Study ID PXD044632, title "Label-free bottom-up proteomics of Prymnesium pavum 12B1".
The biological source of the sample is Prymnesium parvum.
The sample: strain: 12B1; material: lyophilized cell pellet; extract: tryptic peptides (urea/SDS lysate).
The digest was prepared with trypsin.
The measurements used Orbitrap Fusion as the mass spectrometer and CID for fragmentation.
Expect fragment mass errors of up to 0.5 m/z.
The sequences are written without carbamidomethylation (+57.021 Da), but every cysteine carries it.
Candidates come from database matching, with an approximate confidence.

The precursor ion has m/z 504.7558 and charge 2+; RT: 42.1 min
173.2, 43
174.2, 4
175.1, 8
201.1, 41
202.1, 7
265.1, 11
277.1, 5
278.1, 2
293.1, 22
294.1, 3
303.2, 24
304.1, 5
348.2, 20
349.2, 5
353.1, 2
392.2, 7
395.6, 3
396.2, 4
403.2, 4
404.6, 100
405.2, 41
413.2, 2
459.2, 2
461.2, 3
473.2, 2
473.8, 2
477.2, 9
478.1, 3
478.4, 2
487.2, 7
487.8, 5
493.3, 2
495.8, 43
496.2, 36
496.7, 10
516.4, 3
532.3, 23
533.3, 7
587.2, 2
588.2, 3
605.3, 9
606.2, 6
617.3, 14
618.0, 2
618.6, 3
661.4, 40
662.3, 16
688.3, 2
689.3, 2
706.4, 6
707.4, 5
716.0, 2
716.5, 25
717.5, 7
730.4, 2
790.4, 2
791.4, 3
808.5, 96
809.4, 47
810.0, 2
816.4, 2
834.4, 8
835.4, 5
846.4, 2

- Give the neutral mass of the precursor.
  1007.497 Da, obtained as 2 × (m/z − 1.00728).

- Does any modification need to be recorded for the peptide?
  No, none to report.

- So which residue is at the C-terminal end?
  R, arginine.

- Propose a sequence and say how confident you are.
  {"SLFEQTQR": "very high"}

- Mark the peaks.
  173.2 = a2, 175.1 = y1, 201.1 = b2, 303.2 = y2, 348.2 = b3, 404.6 = y6^2, 459.2 = b4-H2O, 461.2 = y7^2, 477.2 = b4, 478.1 = b4 isotope, 495.8 = precursor-H2O^2, 532.3 = y4, 533.3 = y4 isotope, 588.2 = b5-NH3, 605.3 = b5, 661.4 = y5, 662.3 = y5 isotope, 689.3 = b6-NH3, 706.4 = b6, 790.4 = y6-H2O, 791.4 = y6-NH3, 808.5 = y6, 809.4 = y6 isotope, 816.4 = b7-H2O, 834.4 = b7, 835.4 = b7 isotope

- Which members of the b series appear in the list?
  b2, b3, b4, b5, b6 and b7.